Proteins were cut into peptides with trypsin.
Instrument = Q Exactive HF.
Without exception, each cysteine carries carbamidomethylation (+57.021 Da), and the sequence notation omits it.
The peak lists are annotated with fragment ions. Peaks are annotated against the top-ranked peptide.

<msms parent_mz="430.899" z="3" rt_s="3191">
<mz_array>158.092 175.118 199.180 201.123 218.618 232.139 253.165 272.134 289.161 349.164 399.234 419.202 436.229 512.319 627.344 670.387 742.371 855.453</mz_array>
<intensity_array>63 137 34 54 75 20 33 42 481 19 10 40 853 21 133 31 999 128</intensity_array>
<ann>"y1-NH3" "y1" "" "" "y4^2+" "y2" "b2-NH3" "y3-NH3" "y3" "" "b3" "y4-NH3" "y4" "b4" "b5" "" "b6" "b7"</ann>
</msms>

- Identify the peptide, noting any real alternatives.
  LRELDDIFGGR, 0.99